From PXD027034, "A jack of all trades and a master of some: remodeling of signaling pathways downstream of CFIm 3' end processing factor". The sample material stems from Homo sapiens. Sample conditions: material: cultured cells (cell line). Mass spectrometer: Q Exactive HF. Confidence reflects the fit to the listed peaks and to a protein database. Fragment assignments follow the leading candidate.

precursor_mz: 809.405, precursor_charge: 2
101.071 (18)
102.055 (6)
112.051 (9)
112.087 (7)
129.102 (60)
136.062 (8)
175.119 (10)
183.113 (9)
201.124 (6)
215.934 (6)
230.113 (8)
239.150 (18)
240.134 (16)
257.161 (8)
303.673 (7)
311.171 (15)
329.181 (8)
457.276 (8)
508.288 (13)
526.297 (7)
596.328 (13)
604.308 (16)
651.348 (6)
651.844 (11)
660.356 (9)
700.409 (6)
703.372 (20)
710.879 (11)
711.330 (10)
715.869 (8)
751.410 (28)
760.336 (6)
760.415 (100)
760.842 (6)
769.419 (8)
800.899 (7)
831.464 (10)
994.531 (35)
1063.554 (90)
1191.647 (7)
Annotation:
101.071	imm. Q
112.087	imm. R-NH3
175.119	y1
183.113	b2-H2O
201.124	b2
230.113	TQ internal
257.161	QK internal
311.171	b3-H2O
329.181	b3
457.276	b4
526.297	b5-H3PO4
596.328	b11-H3PO4²⁺
604.308	y6
660.356	y12-H3PO4²⁺
703.372	y7
710.879	y13-H3PO4²⁺
760.415	precursor-H3PO4²⁺
831.464	y8
994.531	y9
1063.554	y10-H3PO4
1191.647	b11-H3PO4
Best match: VTQKS[+79.9663]YKVSTSGPR - 0.99
Theoretical neutral mass: 1616.7923 Da
Bonds covered: 8 of 13
From protein: Keratin, type II cytoskeletal 8 (KRT8, P05787)
Species: Homo sapiens
Observed mass: 1616.795 Da